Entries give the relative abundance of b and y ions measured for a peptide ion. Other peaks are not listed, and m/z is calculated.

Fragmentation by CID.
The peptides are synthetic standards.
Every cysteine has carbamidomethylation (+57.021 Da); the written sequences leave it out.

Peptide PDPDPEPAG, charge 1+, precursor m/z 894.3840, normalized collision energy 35
310.140 20 b3
425.167 130 b4
470.225 559 y5
522.219 20 b5
585.251 30 y6
651.262 639 b6
682.304 999 y7
748.315 10 b7
797.331 50 y8
819.352 300 b8

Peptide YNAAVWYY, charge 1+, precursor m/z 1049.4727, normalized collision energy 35
345.145 26 y2
349.151 38 b3
420.188 51 b4
519.256 346 b5
531.224 128 y3
630.292 77 y4
701.329 26 y5
705.336 768 b6
772.366 51 y6
868.399 999 b7

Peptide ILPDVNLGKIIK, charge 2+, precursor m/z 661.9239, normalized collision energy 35
227.175 10 b2
538.324 20 b5
548.840 999 y10^2
605.382 40 y11^2
652.366 50 b6
785.524 30 y7
884.593 10 y8
950.567 20 b9
1063.651 10 b10
1096.672 90 y10
1176.735 20 b11

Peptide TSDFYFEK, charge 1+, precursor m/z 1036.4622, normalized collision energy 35
304.114 20 b3
423.224 410 y3
451.182 70 b4
586.287 330 y4
614.246 130 b5
733.356 999 y5
761.314 140 b6
848.383 210 y6
890.357 130 b7
935.415 40 y7

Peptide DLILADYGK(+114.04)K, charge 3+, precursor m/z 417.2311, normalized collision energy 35
229.118 270 b2
305.171 40 y4^2
342.202 200 b3
362.685 20 y5^2
389.251 50 y2
398.203 260 y6^2
446.272 40 y3
455.286 999 b4
511.287 869 y8^2
552.290 10 b9^2
567.830 20 y9^2
609.336 20 y4
641.350 10 b6
724.362 30 y5
795.400 40 y6
908.484 20 y7